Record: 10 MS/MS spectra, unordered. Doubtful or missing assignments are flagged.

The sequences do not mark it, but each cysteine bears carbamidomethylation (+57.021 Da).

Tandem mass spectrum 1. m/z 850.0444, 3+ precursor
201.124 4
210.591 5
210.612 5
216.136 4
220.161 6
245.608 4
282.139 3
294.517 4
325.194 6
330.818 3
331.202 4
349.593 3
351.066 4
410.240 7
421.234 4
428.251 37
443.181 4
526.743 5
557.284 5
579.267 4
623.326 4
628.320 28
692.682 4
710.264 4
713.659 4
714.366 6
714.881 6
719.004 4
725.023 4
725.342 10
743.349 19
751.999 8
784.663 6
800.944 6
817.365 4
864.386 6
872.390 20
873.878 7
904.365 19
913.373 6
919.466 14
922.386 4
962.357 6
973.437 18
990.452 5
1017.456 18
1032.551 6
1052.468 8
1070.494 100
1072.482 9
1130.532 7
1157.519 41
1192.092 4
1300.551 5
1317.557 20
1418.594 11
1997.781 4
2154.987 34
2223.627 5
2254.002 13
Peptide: SLSK[Label:2H(4)]S[Phospho]DSDLLTCSPTEDATMGSR[Label:13C(6)] - toss-up; else SLS[Phospho]K[Label:2H(4)]SDSDLLTCSPTEDATMGSR[Label:13C(6)] - long shot; else SLSK[Label:2H(4)]SDS[Phospho]DLLTCSPTEDATMGSR[Label:13C(6)] - long shot
Organism: Homo sapiens | Neutral mass: 2547.111 Da
Ion assignments for the leading candidate: 201.124 b2 | 220.161 int. SK[Label:2H(4)] | 325.194 y3 | 443.181 int. PTED | 526.743 y10-H2O^2+ | 557.284 y5 | 579.267 y11^2+ | 628.320 y6 | 725.342 y7-H2O | 743.349 y7 | 872.390 y8 | 904.365 b8 | 919.466 b9-H3PO4 | 973.437 y9 | 1017.456 b9 | 1032.551 b10-H3PO4 | 1052.468 y10-H2O | 1070.494 y10 | 1130.532 b10 | 1157.519 y11 | 1317.557 y12 | 1418.594 y13

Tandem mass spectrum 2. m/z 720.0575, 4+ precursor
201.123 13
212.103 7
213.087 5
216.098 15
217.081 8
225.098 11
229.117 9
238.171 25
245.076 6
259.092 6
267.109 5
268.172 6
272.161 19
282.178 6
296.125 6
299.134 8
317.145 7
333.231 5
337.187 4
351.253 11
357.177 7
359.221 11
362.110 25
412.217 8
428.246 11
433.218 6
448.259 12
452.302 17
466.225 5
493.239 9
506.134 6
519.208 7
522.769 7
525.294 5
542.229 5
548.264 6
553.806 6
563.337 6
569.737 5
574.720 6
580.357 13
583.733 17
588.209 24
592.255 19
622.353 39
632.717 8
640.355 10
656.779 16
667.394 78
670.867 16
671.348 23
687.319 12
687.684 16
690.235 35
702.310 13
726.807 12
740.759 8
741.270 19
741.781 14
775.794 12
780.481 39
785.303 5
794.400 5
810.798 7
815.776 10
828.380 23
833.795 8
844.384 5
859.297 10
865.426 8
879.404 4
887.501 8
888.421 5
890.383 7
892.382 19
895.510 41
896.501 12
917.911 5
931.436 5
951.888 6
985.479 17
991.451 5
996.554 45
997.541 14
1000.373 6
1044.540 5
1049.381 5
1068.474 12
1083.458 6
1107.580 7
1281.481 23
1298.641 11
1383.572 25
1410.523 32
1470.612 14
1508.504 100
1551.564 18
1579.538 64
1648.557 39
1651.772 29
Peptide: GLR[Label:13C(6)]DSHS[Phospho]S[Phospho]EEDEASSQTDLSQTISK[Label:2H(4)] - long shot; else GLR[Label:13C(6)]DS[Phospho]HS[Phospho]SEEDEASSQTDLSQTISK[Label:2H(4)] - long shot; else GLR[Label:13C(6)]DS[Phospho]HSS[Phospho]EEDEASSQTDLSQTISK[Label:2H(4)] - long shot
Organism: Homo sapiens | Neutral mass: 2876.201 Da
Ion assignments for the leading candidate: 201.123 int. LS | 216.098 int. SQ | 217.081 int. TD | 225.098 int. SH | 229.117 int. DL | 238.171 y2 | 245.076 int. ED | 259.092 int. EE | 299.134 int. SQT-H2O | 317.145 int. SQT | 333.231 b3 | 351.253 y3 | 448.259 b4 | 452.302 y4 | 519.208 b9-H3PO4^2+ | 553.806 y10-H2O^2+ | 563.337 y5-NH3 | 580.357 y5 | 583.733 b10-H3PO4^2+ | 632.717 b10^2+ | 667.394 y6 | 690.235 b11^2+ | 780.481 y7 | 833.795 b14^2+ | 895.510 y8 | 996.554 y9 | 1000.373 b18-H3PO4^2+ | 1049.381 b18^2+ | 1107.580 y10-NH3 | 1281.481 b11-H3PO4 | 1410.523 b12-H3PO4 | 1508.504 b12 | 1579.538 b13 | 1648.557 b14-H2O

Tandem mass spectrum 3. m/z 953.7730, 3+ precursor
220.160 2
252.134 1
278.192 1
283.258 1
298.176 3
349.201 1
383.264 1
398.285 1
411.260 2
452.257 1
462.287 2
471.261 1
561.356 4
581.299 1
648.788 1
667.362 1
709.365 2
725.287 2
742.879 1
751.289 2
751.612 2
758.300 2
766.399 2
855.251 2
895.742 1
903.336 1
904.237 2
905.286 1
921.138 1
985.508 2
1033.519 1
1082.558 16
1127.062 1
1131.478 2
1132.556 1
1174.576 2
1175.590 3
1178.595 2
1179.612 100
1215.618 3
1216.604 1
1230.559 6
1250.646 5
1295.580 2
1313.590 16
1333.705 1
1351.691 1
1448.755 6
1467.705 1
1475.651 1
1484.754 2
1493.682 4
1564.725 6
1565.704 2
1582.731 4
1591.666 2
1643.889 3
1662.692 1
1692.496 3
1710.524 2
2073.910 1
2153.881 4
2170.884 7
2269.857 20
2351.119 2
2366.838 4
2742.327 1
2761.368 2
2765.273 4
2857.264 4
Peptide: SPLLS[Phospho]ASHSGNVT[Phospho]PTAPPYLQESSPR[Label:13C(6)] - toss-up; else SPLLSAS[Phospho]HSGNVT[Phospho]PTAPPYLQESSPR[Label:13C(6)] - long shot; else SPLLSASHS[Phospho]GNVT[Phospho]PTAPPYLQESSPR[Label:13C(6)] - long shot
Organism: Homo sapiens | Neutral mass: 2858.297 Da
Ion assignments for the leading candidate: 278.192 y2 | 298.176 b3 | 383.264 a4 | 411.260 b4 | 452.257 y4 | 471.261 int. PPYL | 581.299 y5 | 709.365 y6 | 766.399 y14-H3PO4^2+ | 985.508 y8 | 1033.519 b11-H3PO4 | 1082.558 y9 | 1131.478 b11 | 1179.612 y10 | 1230.559 b12 | 1250.646 y11 | 1313.590 b13-H3PO4 | 1333.705 y12-H2O | 1351.691 y12 | 1448.755 y13 | 1582.731 b16-H3PO4 | 1591.666 b15-H2O | 1662.692 b16-H2O

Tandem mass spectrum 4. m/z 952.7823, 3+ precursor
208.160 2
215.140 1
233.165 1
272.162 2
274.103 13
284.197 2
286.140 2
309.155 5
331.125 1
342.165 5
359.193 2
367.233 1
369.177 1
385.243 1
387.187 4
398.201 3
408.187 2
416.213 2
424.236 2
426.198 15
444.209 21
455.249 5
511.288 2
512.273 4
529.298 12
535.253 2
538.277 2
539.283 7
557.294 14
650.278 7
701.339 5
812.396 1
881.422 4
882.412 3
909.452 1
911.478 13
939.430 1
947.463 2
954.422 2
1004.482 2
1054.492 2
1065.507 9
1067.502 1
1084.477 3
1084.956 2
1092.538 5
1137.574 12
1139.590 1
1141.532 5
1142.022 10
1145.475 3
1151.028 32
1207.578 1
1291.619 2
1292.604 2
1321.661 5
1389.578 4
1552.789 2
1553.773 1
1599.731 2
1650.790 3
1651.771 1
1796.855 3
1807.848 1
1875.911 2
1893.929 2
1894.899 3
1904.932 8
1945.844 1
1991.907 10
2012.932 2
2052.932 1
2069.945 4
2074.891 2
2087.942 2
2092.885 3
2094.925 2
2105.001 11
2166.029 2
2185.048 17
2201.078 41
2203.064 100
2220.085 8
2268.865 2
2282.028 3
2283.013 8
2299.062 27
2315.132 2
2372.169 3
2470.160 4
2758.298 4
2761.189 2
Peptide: TGDLGIPPNPEDR[Label:13C(6)]S[Phospho]PSPEPIYNSEGK[Label:2H(4)] - very likely
Calculated monoisotopic mass: 2855.3260 Da | Organism: Homo sapiens | Neutral mass: 2855.325 Da
Ion assignments: 208.160 y2 | 274.103 b3 | 284.197 int. LGI | 286.140 int. GDL | 309.155 int. PPN | 331.125 int. NSE | 342.165 y6-H2O^2+ | 359.193 a4 | 369.177 b4-H2O | 387.187 b4 | 416.213 a5 | 424.236 y4 | 426.198 b5-H2O | 444.209 b5 | 529.298 a6 | 535.253 int. PPNPE | 538.277 y5 | 539.283 b6-H2O | 557.294 b6 | 650.278 int. PPNPED | 701.339 y6 | 911.478 y8 | 947.463 y17-H3PO4^2+ | 1004.482 y18-H3PO4^2+ | 1137.574 y10 | 1141.532 y20-H2O^2+ | 1142.022 y20-NH3^2+ | 1151.028 b21-H2O^2+ | 1207.578 y11-NH3 | 1321.661 y12 | 1552.789 y14-H3PO4 | 1650.790 y14 | 1796.855 y16-H3PO4 | 1893.929 y17-H3PO4 | 1991.907 y17 | 2087.942 y18-H2O | 2105.001 y19-H3PO4 | 2282.028 y20-H2O | 2283.013 y20-NH3 | 2372.169 y22-H3PO4 | 2470.160 y22

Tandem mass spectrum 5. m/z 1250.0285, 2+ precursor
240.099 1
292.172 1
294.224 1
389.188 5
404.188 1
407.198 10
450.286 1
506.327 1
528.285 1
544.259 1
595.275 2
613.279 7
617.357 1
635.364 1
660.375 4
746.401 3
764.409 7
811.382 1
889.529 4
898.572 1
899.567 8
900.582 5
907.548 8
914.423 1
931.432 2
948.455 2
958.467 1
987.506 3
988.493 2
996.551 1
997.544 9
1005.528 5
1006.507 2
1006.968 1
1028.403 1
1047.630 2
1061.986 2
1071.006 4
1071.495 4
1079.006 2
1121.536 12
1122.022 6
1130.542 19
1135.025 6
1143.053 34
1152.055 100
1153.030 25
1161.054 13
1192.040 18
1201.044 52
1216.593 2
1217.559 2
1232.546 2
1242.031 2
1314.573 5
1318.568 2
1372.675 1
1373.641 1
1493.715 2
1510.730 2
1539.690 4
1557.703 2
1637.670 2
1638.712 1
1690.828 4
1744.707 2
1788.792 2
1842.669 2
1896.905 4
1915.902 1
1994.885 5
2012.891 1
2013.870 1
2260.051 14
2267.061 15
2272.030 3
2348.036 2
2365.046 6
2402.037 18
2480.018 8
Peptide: ER[Label:13C(6)]DHS[Phospho]PT[Phospho]PSVFNSDEER[Label:13C(6)]YR[Label:13C(6)] - likely; else ER[Label:13C(6)]DHS[Phospho]PTPSVFNS[Phospho]DEER[Label:13C(6)]YR[Label:13C(6)] - long shot
Organism: Homo sapiens | Neutral mass: 2498.042 Da
Ion assignments for the leading candidate: 292.172 b2 | 389.188 b3-H2O | 407.198 b3 | 506.327 y3 | 544.259 b4 | 613.279 b5-H3PO4 | 617.357 y4-H2O | 635.364 y4 | 746.401 y5-H2O | 764.409 y5 | 948.455 y7-H2O | 1201.044 p-H3PO4^2+ | 1493.715 y12-NH3 | 1510.730 y12 | 1637.670 b14-H3PO4 | 1690.828 y14-H3PO4 | 1788.792 y14 | 1994.885 y16-H3PO4 | 2272.030 y18-H3PO4

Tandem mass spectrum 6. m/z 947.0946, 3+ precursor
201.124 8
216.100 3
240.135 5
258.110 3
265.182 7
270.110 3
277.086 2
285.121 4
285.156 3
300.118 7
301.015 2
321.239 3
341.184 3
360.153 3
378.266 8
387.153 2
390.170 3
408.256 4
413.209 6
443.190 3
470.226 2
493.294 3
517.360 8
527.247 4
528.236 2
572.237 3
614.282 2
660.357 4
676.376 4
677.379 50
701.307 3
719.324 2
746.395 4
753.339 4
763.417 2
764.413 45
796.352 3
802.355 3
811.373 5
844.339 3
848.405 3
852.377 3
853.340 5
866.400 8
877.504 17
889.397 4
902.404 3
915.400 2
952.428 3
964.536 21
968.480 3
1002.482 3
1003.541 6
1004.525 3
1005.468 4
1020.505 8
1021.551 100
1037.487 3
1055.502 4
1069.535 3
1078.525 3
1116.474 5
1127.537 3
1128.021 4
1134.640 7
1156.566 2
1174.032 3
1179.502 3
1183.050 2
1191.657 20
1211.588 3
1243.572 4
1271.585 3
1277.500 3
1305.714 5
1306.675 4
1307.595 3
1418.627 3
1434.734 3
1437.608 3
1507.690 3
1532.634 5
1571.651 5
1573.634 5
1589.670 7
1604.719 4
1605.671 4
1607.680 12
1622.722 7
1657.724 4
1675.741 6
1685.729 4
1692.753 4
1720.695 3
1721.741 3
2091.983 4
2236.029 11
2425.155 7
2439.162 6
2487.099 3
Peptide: SSQGTES[Phospho]GK[Label:2H(4)]DSEQENGLGSLSPSDLNK[Label:2H(4)] - toss-up; else SSQGT[Phospho]ESGK[Label:2H(4)]DSEQENGLGSLSPSDLNK[Label:2H(4)] - toss-up; else SSQGTESGK[Label:2H(4)]DS[Phospho]EQENGLGSLSPSDLNK[Label:2H(4)] - long shot
Organism: Homo sapiens | Neutral mass: 2838.262 Da
Ion assignments for the leading candidate: 201.124 int. SL | 216.100 int. SQ | 258.110 int. EQ | 265.182 y2 | 285.121 b3-H2O | 285.156 int. NGL | 300.118 int. PSD | 360.153 b4 | 378.266 y3 | 387.153 int. EQE | 443.190 b5-H2O | 493.294 y4 | 527.247 int. PSDLN | 572.237 b6-H2O | 660.357 y6-NH3 | 677.379 y6 | 746.395 y7-H2O | 764.413 y7 | 848.405 b9-H3PO4 | 853.340 b16^2+ | 877.504 y8 | 889.397 b18-H3PO4^2+ | 964.536 y9 | 1003.541 y10-H2O | 1004.525 y10-NH3 | 1021.551 y10 | 1134.640 y11 | 1179.502 b12-H3PO4 | 1191.657 y12 | 1277.500 b12 | 1305.714 y13 | 1434.734 y14 | 1607.680 b16-H3PO4 | 2439.162 y24-H3PO4

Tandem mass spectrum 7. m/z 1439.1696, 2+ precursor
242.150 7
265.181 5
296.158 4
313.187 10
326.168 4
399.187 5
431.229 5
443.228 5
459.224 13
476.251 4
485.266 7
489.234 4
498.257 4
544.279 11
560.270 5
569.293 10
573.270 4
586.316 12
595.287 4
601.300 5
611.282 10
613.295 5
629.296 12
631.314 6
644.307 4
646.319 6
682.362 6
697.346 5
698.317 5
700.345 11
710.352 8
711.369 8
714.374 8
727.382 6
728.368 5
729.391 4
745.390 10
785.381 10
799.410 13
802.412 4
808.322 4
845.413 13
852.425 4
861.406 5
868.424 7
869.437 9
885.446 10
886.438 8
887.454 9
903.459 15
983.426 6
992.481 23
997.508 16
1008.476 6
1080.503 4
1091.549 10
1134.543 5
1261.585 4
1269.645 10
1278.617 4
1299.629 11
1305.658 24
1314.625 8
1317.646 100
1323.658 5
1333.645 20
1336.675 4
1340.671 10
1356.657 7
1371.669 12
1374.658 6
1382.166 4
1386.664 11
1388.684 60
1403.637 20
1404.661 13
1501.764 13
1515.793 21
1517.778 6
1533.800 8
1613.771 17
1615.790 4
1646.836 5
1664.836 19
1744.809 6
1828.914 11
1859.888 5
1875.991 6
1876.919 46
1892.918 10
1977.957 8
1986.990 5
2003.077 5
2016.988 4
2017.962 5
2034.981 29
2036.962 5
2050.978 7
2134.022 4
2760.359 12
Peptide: QLAYS[Phospho]TVGTPDYIAPEVFMQTGYNK[Label:2H(4)] - likely; else QLAYST[Phospho]VGTPDYIAPEVFMQTGYNK[Label:2H(4)] - long shot
Organism: Homo sapiens | Neutral mass: 2876.325 Da
Ion assignments for the leading candidate: 242.150 b2 | 265.181 y2 | 296.158 b3-NH3 | 313.187 b3 | 326.168 int. PEV | 459.224 b4-NH3 | 476.251 b4 | 485.266 y4 | 489.234 int. PDYI | 560.270 int. PDYIA | 569.293 y5-NH3 | 586.316 y5 | 646.319 b6-H3PO4 | 697.346 y6-NH3 | 714.374 y6 | 745.390 b7-H3PO4 | 802.412 b8-H3PO4 | 845.413 y7 | 903.459 b9-H3PO4 | 983.426 b9-H2O | 992.481 y8 | 1091.549 y9 | 1299.629 y11-H2O | 1317.646 y11 | 1371.669 y12-NH3 | 1388.684 y12 | 1501.764 y13 | 1664.836 y14 | 1859.888 y16-NH3 | 1876.919 y16 | 1977.957 y17 | 2017.962 y18-NH3 | 2034.981 y18

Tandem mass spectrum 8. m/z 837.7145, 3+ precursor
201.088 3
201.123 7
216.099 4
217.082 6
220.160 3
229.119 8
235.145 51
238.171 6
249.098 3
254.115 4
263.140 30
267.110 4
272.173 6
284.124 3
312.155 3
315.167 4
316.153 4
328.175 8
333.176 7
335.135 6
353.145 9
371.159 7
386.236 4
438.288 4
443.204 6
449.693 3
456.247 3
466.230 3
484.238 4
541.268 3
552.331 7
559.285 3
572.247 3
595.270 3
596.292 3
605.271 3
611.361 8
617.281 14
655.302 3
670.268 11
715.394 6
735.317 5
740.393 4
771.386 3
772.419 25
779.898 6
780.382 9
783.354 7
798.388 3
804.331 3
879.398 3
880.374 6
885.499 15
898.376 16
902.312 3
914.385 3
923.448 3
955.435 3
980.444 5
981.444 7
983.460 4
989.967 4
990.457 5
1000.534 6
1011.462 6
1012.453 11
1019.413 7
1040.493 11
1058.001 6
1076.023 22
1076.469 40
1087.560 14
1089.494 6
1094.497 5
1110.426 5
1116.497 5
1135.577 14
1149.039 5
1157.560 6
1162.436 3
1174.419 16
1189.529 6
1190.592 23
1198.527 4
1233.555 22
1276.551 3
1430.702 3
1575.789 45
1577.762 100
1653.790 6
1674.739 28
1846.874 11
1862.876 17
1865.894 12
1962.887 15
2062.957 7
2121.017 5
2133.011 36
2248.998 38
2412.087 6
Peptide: VYATDDR[Label:13C(6)]SS[Phospho]TGGQSDLGYNSLSK[Label:2H(4)] - toss-up; else VYATDDR[Label:13C(6)]S[Phospho]STGGQSDLGYNSLSK[Label:2H(4)] - long shot; else VYATDDR[Label:13C(6)]SST[Phospho]GGQSDLGYNSLSK[Label:2H(4)] - long shot
Organism: Homo sapiens | Neutral mass: 2510.122 Da
Ion assignments for the leading candidate: 216.099 int. TGG | 220.160 y2-H2O | 235.145 a2 | 238.171 y2 | 263.140 b2 | 315.167 int. NSL | 316.153 int. SDL | 335.135 int. GYN | 438.288 y4 | 552.331 y5 | 715.394 y6 | 772.419 y7 | 885.499 y8 | 981.444 y18^2+ | 983.460 b9-H3PO4 | 989.967 y19-H3PO4^2+ | 1000.534 y9 | 1040.493 y20-H3PO4^2+ | 1076.023 y21-H3PO4^2+ | 1087.560 y10 | 1089.494 y20^2+ | 1116.497 y21-NH3^2+ | 1157.560 y22-H3PO4^2+ | 1430.702 y14 | 1846.874 y17 | 2248.998 y21 | 2412.087 y22

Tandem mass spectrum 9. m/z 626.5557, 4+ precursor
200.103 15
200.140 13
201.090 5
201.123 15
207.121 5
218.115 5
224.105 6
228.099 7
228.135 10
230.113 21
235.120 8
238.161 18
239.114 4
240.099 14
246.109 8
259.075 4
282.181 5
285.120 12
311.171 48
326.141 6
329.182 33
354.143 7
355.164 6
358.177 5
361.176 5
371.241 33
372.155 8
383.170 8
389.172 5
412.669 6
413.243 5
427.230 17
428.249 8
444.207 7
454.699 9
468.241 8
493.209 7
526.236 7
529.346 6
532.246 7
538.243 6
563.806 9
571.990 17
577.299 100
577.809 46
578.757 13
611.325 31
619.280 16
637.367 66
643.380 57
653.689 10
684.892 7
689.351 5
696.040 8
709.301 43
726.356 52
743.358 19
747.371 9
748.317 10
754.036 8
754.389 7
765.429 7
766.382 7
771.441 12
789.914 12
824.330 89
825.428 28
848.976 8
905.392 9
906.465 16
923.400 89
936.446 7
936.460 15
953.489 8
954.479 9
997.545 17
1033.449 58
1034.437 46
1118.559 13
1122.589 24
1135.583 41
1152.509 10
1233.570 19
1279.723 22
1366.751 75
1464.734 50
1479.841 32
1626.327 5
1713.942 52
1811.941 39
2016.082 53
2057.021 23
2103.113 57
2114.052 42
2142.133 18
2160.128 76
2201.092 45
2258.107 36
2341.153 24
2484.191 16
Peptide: SGTGSGGSTPHISGPGPGR[Label:13C(6)]PSS[Phospho]K[Label:2H(4)]EGR[Label:13C(6)] - toss-up; else SGTGSGGSTPHISGPGPGR[Label:13C(6)]PS[Phospho]SK[Label:2H(4)]EGR[Label:13C(6)] - long shot; else SGTGSGGSTPHIS[Phospho]GPGPGR[Label:13C(6)]PSSK[Label:2H(4)]EGR[Label:13C(6)] - long shot
Organism: Homo sapiens | Neutral mass: 2502.194 Da
Ion assignments for the leading candidate: 218.115 a3 | 228.099 b3-H2O | 238.161 y2 | 246.109 b3 | 285.120 b4-H2O | 372.155 b5-H2O | 454.699 b11-H2O^2+ | 689.351 y13^2+ | 906.465 y17^2+ | 1279.723 y13-H3PO4 | 1366.751 y14-H3PO4 | 1464.734 y14 | 1479.841 y15-H3PO4 | 1713.942 y17-H3PO4 | 1811.941 y17 | 2016.082 y21-H3PO4 | 2057.021 y20 | 2103.113 y22-H3PO4 | 2114.052 y21 | 2160.128 y23-H3PO4 | 2201.092 y22 | 2258.107 y23 | 2341.153 y24-H2O

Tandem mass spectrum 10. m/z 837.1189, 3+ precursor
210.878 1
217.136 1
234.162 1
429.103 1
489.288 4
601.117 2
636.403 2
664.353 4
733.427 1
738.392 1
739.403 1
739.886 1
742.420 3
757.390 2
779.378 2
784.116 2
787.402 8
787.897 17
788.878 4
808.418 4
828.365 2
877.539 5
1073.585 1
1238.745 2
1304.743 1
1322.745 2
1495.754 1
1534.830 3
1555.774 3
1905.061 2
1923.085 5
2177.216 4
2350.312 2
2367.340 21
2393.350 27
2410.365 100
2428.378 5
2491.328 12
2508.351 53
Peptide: AR[Label:13C(6)]PLR[Label:13C(6)]VGDTEK[Label:2H(4)]PEPER[Label:13C(6)]S[Phospho]PPNR[Label:13C(6)] - very likely
Calculated monoisotopic mass: 2508.3342 Da | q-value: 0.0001 | Organism: Homo sapiens | Neutral mass: 2508.335 Da
Ion assignments: 217.136 b2-NH3 | 234.162 b2 | 489.288 y4 | 733.427 b13^2+ | 757.390 y12-H2O^2+ | 877.539 b8 | 1304.743 y11-H3PO4 | 1534.830 y13-H3PO4 | 1923.085 b17-H3PO4

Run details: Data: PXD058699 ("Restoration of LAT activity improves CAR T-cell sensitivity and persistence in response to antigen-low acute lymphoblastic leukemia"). The origin of the sample is Homo sapiens. SDS/TCEP lysis, SP3 digestion with Lys-C/trypsin, TiO2 then Fe-NTA phosphopeptide enrichment, high-pH C18 fractionation into 12 concatenated fractions; SILAC (light/medium/heavy) analysed on Q Exactive HF-X. Digested with trypsin. Note that the instrument was Q Exactive HF-X. Fragments with a clear isotope pattern were recalculated as singly charged ions.